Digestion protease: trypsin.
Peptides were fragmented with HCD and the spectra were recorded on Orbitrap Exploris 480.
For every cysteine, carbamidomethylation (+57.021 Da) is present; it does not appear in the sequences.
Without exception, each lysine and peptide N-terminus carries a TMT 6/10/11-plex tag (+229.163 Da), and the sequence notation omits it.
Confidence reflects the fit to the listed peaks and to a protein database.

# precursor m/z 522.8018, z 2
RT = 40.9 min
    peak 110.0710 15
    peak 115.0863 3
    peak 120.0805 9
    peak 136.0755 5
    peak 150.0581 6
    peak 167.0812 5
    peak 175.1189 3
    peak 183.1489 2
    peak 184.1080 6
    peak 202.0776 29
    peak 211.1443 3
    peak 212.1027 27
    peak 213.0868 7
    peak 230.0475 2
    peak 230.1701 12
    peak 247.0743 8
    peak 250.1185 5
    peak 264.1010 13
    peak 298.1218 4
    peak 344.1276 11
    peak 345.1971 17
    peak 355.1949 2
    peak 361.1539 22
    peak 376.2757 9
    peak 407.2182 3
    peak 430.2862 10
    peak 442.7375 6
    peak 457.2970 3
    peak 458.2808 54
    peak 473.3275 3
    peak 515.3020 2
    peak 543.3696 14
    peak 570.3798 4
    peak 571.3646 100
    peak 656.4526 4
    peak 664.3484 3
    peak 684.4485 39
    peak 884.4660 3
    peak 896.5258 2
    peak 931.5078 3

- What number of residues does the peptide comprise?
  Residue count: 7.

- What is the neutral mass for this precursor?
  The calculation (m/z − 1.00728) × 2 returns 1043.589 Da.

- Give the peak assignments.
  * 150.0581 = y1 +M
* 264.1010 = y2 +N
* 361.1539 = y3 +P
* 345.1971 = b1 +D
* 458.2808 = b2 +L
* 571.3646 = b3 +I
* 684.4485 = b4 +I
* 247.0743 = y2-NH3
* 344.1276 = y3-NH3
* 430.2862 = a2
* 543.3696 = a3
* 656.4526 = a4
* 183.1489 = internal IP-CO
* 184.1080 = internal PN-CO
* 211.1443 = internal IP
* 212.1027 = internal PN
* 230.1701 = cleaved tag

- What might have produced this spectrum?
  DLIIPNM
Estimated probability: 0.99
Competing matches: n/a